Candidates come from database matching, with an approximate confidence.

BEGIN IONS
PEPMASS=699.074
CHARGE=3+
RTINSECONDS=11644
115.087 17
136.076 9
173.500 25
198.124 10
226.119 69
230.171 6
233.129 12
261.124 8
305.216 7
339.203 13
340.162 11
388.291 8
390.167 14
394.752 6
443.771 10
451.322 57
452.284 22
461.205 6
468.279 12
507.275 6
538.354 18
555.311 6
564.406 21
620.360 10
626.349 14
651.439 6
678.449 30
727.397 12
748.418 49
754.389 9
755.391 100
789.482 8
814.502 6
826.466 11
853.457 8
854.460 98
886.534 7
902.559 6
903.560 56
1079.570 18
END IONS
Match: (tmtpro)-YSAEVPQLPQNLK(tmtpro)
How sure: 99%
Modified residues: a TMTpro tag on the N-terminus and a TMTpro tag on K13 | Matched intensity: 73% | Bonds covered: 10 of 12 | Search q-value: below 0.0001 | Protein's organism: Mus musculus | Order taken from the database: P6-Q7, P9-Q10
Ions assigned: 136.076 -> immonium Y | 198.124 -> internal PQ-CO | 226.119 -> internal PQ | 305.216 -> whole tag | 339.203 -> internal PQL | 340.162 -> internal PQN | 443.771 -> y5-NH3(2+) | 451.322 -> y1 | 452.284 -> y5(2+) | 468.279 -> b1 | 555.311 -> b2 | 564.406 -> y2 | 626.349 -> b3 | 678.449 -> y3 | 727.397 -> a4 | 755.391 -> b4 | 789.482 -> y4-NH3 | 826.466 -> a5 | 854.460 -> b5 | 886.534 -> y5-NH3 | 903.560 -> y5 | 1079.570 -> b7

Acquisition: The sample comes from Mus musculus. Protein digestion was performed with trypsin. Setup: Orbitrap Fusion, HCD.